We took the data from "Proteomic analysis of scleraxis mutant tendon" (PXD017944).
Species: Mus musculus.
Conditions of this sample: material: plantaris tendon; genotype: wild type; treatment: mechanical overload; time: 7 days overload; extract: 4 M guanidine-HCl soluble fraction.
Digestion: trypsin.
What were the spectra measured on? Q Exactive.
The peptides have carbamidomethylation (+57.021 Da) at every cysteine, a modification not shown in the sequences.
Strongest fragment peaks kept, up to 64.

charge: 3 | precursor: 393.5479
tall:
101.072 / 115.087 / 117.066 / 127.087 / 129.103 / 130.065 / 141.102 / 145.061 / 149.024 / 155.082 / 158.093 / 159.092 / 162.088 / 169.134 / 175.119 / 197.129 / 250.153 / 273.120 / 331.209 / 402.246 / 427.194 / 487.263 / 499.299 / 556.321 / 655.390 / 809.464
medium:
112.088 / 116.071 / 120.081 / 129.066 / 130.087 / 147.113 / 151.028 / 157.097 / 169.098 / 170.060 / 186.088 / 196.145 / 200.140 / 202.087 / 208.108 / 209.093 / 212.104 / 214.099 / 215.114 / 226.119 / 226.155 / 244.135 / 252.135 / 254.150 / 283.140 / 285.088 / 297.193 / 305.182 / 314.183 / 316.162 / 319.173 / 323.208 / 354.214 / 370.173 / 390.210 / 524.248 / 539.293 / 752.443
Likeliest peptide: SGQPGPVGPAGVR [99%]
Modified residues: none; Calculated monoisotopic mass: 1177.6204 Da; Precursor error: +1.3 ppm; Matched intensity: 48%; From protein: Collagen alpha-2(I) chain (Col1a2, Q01149); Location: 1074-1086; Species: Mus musculus
Ion assignments: 101.07 is imm(Q); 112.09 is imm(R-NH3); 117.07 is a2; 145.06 is b2; 158.09 is y1-NH3; 175.12 is y1; 226.12 is internal GPA; 250.15 is y5^2; 252.14 is internal PGP; 254.15 is internal GPV; 273.12 is b3; 283.14 is internal GQP; 314.18 is y3-NH3; 331.21 is y3; 370.17 is b4; 402.25 is y4; 427.19 is b5; 499.30 is y5; 524.25 is b6; 539.29 is y6-NH3; 556.32 is y6; 655.39 is y7; 752.44 is y8; 809.46 is y9